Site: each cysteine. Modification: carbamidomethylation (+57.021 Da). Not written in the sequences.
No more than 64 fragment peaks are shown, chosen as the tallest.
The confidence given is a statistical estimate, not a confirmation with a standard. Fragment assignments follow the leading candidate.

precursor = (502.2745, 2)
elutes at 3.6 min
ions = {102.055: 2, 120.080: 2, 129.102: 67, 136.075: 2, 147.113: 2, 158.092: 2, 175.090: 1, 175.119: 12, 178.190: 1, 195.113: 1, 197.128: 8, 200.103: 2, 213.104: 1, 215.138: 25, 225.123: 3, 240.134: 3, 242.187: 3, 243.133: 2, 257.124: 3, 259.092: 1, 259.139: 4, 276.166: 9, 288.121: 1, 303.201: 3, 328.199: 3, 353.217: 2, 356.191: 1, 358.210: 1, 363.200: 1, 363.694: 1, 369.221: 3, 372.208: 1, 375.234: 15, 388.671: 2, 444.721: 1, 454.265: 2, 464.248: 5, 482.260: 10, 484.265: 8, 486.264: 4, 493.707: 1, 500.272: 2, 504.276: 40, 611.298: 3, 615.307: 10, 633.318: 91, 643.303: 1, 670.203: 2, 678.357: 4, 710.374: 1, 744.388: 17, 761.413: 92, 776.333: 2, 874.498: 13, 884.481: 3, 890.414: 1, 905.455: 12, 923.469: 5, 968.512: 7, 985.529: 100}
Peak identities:
175.119: y(1) +R
276.166: y(2) +T
375.234: y(3) +V
504.276: y(4) +E
633.318: y(5) +E
761.413: y(6) +K
874.498: y(7) +L
243.133: b(2) +EL
500.272: b(4) +KE
158.092: y(1)-NH3
259.139: y(2)-NH3
358.210: y(3)-NH3
486.264: y(4)-H2O
615.307: y(5)-H2O
744.388: y(6)-NH3
372.208: y(6)-H2O^2+
225.123: b(2)-H2O
353.217: b(3)-H2O
482.260: b(4)-H2O
611.298: b(5)-H2O
710.374: b(6)-H2O
102.055: a(1)
215.138: a(2)
242.187: int(LK)
259.092: int(EE)
Peptide matches: {"ELKEEVTR": 0.99}
Modified residues: none
Molecular formula: C42H74N12O16
Precursor error: -0.1 ppm
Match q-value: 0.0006
Precursor neutral mass: 1002.534 Da
Order taken from the database: none

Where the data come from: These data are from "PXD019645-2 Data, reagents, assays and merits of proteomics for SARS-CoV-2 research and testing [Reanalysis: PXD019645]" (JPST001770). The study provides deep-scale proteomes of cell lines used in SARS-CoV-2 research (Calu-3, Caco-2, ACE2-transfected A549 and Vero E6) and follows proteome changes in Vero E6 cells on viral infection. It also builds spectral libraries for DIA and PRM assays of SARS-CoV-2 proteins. Enzyme: trypsin. The instrument was Orbitrap Fusion Lumos.